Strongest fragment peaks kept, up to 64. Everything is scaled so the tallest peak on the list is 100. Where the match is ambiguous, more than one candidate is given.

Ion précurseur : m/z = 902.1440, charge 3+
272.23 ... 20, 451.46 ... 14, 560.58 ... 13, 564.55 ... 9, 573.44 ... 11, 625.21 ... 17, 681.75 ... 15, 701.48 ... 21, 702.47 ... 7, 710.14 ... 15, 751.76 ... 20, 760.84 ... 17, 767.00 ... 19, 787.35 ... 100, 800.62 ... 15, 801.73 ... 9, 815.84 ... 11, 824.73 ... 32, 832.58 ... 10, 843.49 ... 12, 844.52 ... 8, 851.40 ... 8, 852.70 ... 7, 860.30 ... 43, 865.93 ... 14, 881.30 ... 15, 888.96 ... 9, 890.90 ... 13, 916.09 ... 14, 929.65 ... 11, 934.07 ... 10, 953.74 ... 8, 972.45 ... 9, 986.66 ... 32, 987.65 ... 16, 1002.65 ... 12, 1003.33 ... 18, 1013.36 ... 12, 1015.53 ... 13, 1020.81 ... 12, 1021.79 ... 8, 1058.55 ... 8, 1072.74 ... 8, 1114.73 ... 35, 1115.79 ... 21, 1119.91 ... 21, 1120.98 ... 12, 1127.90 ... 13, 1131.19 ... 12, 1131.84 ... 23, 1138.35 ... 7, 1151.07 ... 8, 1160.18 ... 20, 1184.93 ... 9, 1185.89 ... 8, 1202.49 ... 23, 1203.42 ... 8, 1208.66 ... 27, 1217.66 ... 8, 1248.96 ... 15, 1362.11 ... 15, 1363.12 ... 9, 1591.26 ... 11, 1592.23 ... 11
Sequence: [TMTpro]-LGDFGLLVELGTAGAGEVQEGDPR
Posterior probability: 0.99
Molecular formula: C112[13C]7H191N29[15N]2O40; Mass error: +2.3 ppm; Share of listed intensity explained: 59%; Backbone bonds with an ion: 14 of 23; Protein's organism: Homo sapiens; Neutral mass: 2703.410 Da; Stretches of unproven order: L1-L7, G11-T12, G21-D22, P23-R24
Ion assignments:
272.23 ... 20 "y2", 451.46 ... 14 "unknown", 560.58 ... 13 "unknown", 564.55 ... 9 "unknown", 573.44 ... 11 "y5", 625.21 ... 17 "b9 2+", 681.75 ... 15 "b10 2+", 701.48 ... 21 "y6", 702.47 ... 7 "y6 isotope", 710.14 ... 15 "unknown", 751.76 ... 20 "b12-H2O 2+", 760.84 ... 17 "b12 2+", 767.00 ... 19 "unknown", 787.35 ... 100 "b13-H2O 2+", 800.62 ... 15 "y7", 801.73 ... 9 "y7 isotope", 815.84 ... 11 "b14-H2O 2+", 824.73 ... 32 "b14 2+", 832.58 ... 10 "unknown", 843.49 ... 12 "unknown", 844.52 ... 8 "unknown", 851.40 ... 8 "b15-H2O 2+", 852.70 ... 7 "unknown", 860.30 ... 43 "b15 2+", 865.93 ... 14 "unknown", 881.30 ... 15 "unknown", 888.96 ... 9 "b16 2+", 890.90 ... 13 "unknown", 916.09 ... 14 "unknown", 929.65 ... 11 "y8", 934.07 ... 10 "unknown", 953.74 ... 8 "unknown", 972.45 ... 9 "unknown", 986.66 ... 32 "y9", 987.65 ... 16 "y9 isotope", 1002.65 ... 12 "b18 2+ or b7-H2O", 1003.33 ... 18 "unknown", 1013.36 ... 12 "unknown", 1015.53 ... 13 "unknown", 1020.81 ... 12 "b7", 1021.79 ... 8 "b7 isotope", 1058.55 ... 8 "unknown", 1072.74 ... 8 "unknown", 1114.73 ... 35 "y11", 1115.79 ... 21 "unknown", 1119.91 ... 21 "b8", 1120.98 ... 12 "b8 isotope", 1127.90 ... 13 "unknown", 1131.19 ... 12 "b20 2+", 1131.84 ... 23 "unknown", 1138.35 ... 7 "unknown", 1151.07 ... 8 "b21-H2O 2+", 1160.18 ... 20 "unknown", 1184.93 ... 9 "unknown", 1185.89 ... 8 "unknown", 1202.49 ... 23 "unknown", 1203.42 ... 8 "unknown", 1208.66 ... 27 "unknown", 1217.66 ... 8 "unknown", 1248.96 ... 15 "b9", 1362.11 ... 15 "b10", 1363.12 ... 9 "b10 isotope", 1591.26 ... 11 "b13", 1592.23 ... 11 "b13 isotope"

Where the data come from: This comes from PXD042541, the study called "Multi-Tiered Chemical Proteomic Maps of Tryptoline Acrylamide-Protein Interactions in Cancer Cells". Sample source (organism): Homo sapiens. The sample: strain: Ramos; material: cells. The proteins had been digested by trypsin. The technique used to fragment the peptides was CID. Fragment m/z values are accurate only to about 0.5.